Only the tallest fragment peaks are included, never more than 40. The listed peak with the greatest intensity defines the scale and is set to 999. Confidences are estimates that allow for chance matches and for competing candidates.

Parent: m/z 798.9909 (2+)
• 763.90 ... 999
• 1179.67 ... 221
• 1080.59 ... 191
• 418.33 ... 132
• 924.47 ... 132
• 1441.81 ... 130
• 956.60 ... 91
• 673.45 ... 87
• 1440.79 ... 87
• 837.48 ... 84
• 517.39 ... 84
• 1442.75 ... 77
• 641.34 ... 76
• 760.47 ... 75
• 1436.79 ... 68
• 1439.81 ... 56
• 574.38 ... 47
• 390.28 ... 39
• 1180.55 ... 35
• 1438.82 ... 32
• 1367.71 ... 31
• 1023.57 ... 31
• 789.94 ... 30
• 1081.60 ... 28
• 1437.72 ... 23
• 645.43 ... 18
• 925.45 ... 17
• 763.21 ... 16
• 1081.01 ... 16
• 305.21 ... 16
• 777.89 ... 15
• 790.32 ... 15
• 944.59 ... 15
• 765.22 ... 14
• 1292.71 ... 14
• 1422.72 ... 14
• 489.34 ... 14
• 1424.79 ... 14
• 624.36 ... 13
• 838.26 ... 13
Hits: {"[TMTpro]-LVGVSPVPAQGLR": 0.99}
Explained intensity: 45%
Cleavages seen: 6 of 12
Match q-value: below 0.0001
Protein match: Hydrolase, alpha/beta fold family (KY5_6285c, A0A291QIM4)
Position in protein: 110-122
Protein's organism: Streptomyces formicae
Observed mass: 1595.967 Da
Interpreted peaks:
• 763.90 ... 999 = n/a
• 1179.67 ... 221 = y12
• 1080.59 ... 191 = y11
• 418.33 ... 132 = b1
• 924.47 ... 132 = y9
• 1441.81 ... 130 = n/a
• 956.60 ... 91 = b7
• 673.45 ... 87 = b4
• 1440.79 ... 87 = n/a
• 837.48 ... 84 = y8
• 517.39 ... 84 = b2
• 1442.75 ... 77 = n/a
• 641.34 ... 76 = y6
• 760.47 ... 75 = b5
• 1436.79 ... 68 = n/a
• 1439.81 ... 56 = n/a
• 574.38 ... 47 = b3
• 390.28 ... 39 = a1
• 1180.55 ... 35 = y12 13C
• 1438.82 ... 32 = n/a
• 1367.71 ... 31 = n/a
• 1023.57 ... 31 = y10
• 789.94 ... 30 = p-H2O 2+
• 1081.60 ... 28 = n/a
• 1437.72 ... 23 = n/a
• 645.43 ... 18 = n/a
• 925.45 ... 17 = y9 13C
• 763.21 ... 16 = n/a
• 1081.01 ... 16 = n/a
• 305.21 ... 16 = n/a
• 777.89 ... 15 = n/a
• 790.32 ... 15 = n/a
• 944.59 ... 15 = n/a
• 765.22 ... 14 = n/a
• 1292.71 ... 14 = b11-NH3
• 1422.72 ... 14 = n/a
• 489.34 ... 14 = a2
• 1424.79 ... 14 = n/a
• 624.36 ... 13 = n/a
• 838.26 ... 13 = n/a

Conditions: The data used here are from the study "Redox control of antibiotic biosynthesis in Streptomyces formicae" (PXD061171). The sample was taken from Streptomyces formicae. Recorded for this sample: material: whole-cell biomass; medium: SFM agar; time: 5 days growth. The digest was prepared with trypsin. Instrument: Orbitrap Eclipse (fragmentation by CID). Fragment m/z values are accurate only to about 0.5.